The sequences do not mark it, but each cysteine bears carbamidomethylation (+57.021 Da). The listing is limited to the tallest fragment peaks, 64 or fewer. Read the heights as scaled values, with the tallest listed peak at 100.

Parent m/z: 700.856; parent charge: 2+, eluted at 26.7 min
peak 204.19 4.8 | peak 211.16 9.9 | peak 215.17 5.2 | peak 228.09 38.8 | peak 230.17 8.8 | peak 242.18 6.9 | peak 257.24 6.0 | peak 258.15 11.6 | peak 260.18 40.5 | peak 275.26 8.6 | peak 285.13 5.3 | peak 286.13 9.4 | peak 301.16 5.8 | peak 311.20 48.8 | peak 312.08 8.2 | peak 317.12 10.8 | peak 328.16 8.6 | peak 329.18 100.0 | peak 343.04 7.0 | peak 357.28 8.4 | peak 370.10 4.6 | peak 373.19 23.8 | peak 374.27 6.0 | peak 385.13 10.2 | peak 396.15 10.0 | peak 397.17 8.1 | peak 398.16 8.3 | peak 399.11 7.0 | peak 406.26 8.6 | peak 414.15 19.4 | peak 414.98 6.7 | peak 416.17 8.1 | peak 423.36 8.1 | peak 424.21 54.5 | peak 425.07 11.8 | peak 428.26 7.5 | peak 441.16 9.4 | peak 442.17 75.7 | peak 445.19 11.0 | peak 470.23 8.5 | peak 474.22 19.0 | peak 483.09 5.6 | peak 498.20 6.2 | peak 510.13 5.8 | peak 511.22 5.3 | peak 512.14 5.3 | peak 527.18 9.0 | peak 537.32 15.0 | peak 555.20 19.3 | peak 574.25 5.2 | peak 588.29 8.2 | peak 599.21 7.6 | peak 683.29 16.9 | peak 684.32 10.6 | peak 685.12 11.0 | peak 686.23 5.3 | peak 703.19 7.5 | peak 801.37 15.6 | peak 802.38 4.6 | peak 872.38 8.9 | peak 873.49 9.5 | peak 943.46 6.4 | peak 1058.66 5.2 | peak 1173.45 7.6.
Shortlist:
1) LNDN[Deamidated]AAVQEAVQK - 0.85
2) LNDNAAVQ[Deamidated]EAVQK - 0.10
Explained intensity: 18%; Bonds covered: 8 of 12; From protein: Foldase protein PrsA (prsA, P24327); Residues whose order the peaks leave open: L1-N2, V7-Q8, A10-V11, Q12-K13
Marked peaks under the best match:
peak 204.19 4.8 "unknown" | peak 211.16 9.9 "b2-NH3" | peak 215.17 5.2 "unknown" | peak 228.09 38.8 "b2" | peak 230.17 8.8 "unknown" | peak 242.18 6.9 "unknown" | peak 257.24 6.0 "y2-H2O" | peak 258.15 11.6 "y2-NH3" | peak 260.18 40.5 "unknown" | peak 275.26 8.6 "y2" | peak 285.13 5.3 "unknown" | peak 286.13 9.4 "unknown" | peak 301.16 5.8 "unknown" | peak 311.20 48.8 "unknown" | peak 312.08 8.2 "unknown" | peak 317.12 10.8 "unknown" | peak 328.16 8.6 "unknown" | peak 329.18 100.0 "unknown" | peak 343.04 7.0 "b3" | peak 357.28 8.4 "unknown" | peak 370.10 4.6 "unknown" | peak 373.19 23.8 "unknown" | peak 374.27 6.0 "unknown" | peak 385.13 10.2 "unknown" | peak 396.15 10.0 "unknown" | peak 397.17 8.1 "unknown" | peak 398.16 8.3 "unknown" | peak 399.11 7.0 "unknown" | peak 406.26 8.6 "unknown" | peak 414.15 19.4 "unknown" | peak 414.98 6.7 "unknown" | peak 416.17 8.1 "unknown" | peak 423.36 8.1 "unknown" | peak 424.21 54.5 "unknown" | peak 425.07 11.8 "unknown" | peak 428.26 7.5 "unknown" | peak 441.16 9.4 "b4-NH3" | peak 442.17 75.7 "unknown" | peak 445.19 11.0 "y4" | peak 470.23 8.5 "unknown" | peak 474.22 19.0 "unknown" | peak 483.09 5.6 "unknown" | peak 498.20 6.2 "unknown" | peak 510.13 5.8 "unknown" | peak 511.22 5.3 "unknown" | peak 512.14 5.3 "b5-NH3" | peak 527.18 9.0 "unknown" | peak 537.32 15.0 "unknown" | peak 555.20 19.3 "unknown" | peak 574.25 5.2 "y5" | peak 588.29 8.2 "unknown" | peak 599.21 7.6 "unknown" | peak 683.29 16.9 "unknown" | peak 684.32 10.6 "unknown" | peak 685.12 11.0 "unknown" | peak 686.23 5.3 "unknown" | peak 703.19 7.5 "unknown" | peak 801.37 15.6 "y7" | peak 802.38 4.6 "y7 iso1" | peak 872.38 8.9 "y8" | peak 873.49 9.5 "unknown" | peak 943.46 6.4 "y9" | peak 1058.66 5.2 "y10" | peak 1173.45 7.6 "y11".

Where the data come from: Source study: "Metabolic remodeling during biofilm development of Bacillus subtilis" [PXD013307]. Origin (species): Bacillus subtilis subsp. subtilis NCIB 3610 = ATCC 6051 = DSM 10. Time-resolved study of metabolic remodeling during pellicle biofilm development in Bacillus subtilis, combining metabolomics, transcriptomics and proteomics. Biofilm cells were sampled at time points from 8 to 32 hours of growth; these runs are proteomic analyses of late biofilm time points. Conditions of this sample: strain: NCIB 3610; material: pellicle biofilm cells; time: 32 h. enzyme=trypsin. Peptide fragmentation: HCD. MS2 resolution: low (0.5 m/z tolerance).